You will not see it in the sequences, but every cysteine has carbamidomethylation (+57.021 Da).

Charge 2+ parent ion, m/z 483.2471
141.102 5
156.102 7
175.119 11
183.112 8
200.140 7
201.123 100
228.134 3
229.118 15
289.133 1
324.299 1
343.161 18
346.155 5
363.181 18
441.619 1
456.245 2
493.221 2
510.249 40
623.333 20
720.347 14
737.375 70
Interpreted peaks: 175.119 is y1, 363.181 is y3, 510.249 is y4, 623.333 is y5, 737.375 is y6, 229.118 is b2, 343.161 is b3, 456.245 is b4, 289.133 is y2-NH3, 346.155 is y3-NH3, 493.221 is y4-NH3, 720.347 is y6-NH3, 201.123 is a2, 200.140 is int(IN-CO), 228.134 is int(IN)
Potential peptides:
#1 DINLFGMR [secure]
Theoretical neutral mass: 964.4800 Da | Precursor mass error: -0.4 ppm | Intensity explained: 94% | Bond coverage: 5 of 7 | Source protein: Nucleolar protein 56 (nol-56, Q21276) | Location: 184-191 | Species: Caenorhabditis elegans

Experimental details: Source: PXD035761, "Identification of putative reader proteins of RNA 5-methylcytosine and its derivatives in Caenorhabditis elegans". Material from Caenorhabditis elegans was analysed. Recorded for this sample: material: whole worm lysate, RNA bait pulldown; time: gravid adult; medium: NGM plates with E. coli HB101. The peptides come from proteins digested with trypsin. Mass spectrometer used: Q Exactive. The software merged each recognised isotope cluster into one peak at charge 1.